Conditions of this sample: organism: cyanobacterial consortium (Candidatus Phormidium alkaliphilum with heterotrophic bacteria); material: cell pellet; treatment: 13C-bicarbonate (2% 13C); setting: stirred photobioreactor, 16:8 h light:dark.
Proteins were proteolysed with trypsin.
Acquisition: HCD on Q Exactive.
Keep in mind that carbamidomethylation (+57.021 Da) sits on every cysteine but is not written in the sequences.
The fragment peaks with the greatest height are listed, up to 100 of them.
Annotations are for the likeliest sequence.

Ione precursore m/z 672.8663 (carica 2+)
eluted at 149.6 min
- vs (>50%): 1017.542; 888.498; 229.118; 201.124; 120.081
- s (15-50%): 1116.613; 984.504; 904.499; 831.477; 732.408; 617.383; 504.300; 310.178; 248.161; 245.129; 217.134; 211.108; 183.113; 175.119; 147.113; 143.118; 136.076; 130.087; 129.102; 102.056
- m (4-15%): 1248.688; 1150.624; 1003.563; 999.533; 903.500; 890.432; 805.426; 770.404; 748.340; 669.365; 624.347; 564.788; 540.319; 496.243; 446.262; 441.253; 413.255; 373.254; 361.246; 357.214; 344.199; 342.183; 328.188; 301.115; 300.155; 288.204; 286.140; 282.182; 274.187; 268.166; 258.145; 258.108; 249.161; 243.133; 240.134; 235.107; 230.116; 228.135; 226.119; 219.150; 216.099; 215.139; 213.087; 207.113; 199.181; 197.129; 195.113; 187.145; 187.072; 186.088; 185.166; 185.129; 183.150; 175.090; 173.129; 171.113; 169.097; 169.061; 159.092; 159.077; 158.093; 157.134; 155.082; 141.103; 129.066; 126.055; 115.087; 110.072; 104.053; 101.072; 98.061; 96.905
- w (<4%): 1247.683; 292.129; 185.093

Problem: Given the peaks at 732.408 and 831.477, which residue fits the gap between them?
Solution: Difference 99.069, in line with valine (V) (residue mass 99.068).

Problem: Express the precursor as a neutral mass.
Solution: A neutral mass of 1343.718 Da follows from (m/z − 1.00728) × 2.

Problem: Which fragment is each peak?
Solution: 201.12 = a2, 229.12 = b2, 888.50 = y8, 1017.54 = y9, 732.41 = y6, 175.12 = y1, 617.38 = y5, 1116.61 = y10, 504.30 = y4, 310.18 = b3-H2O, 211.11 = b2-H2O, 102.06 = a1, 831.48 = y7, 286.14 = int VEG, 328.19 = b3, 187.07 = int EG, 274.19 = y2, 999.53 = y9-H2O, 344.20 = int IMV, 104.05 = imm(M), 169.06 = int EG-H2O, 496.24 = b5-H2O, 159.08 = int EG-CO, 373.25 = y3, 158.09 = y1-NH3

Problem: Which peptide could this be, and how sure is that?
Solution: EVVEGVDIMVVR (prob. 0.99)

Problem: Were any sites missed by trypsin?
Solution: Zero missed sites.

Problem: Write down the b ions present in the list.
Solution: b2 and b3.

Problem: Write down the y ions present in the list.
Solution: y1, y2, y3, y4, y5, y6, y7, y8, y9 and y10.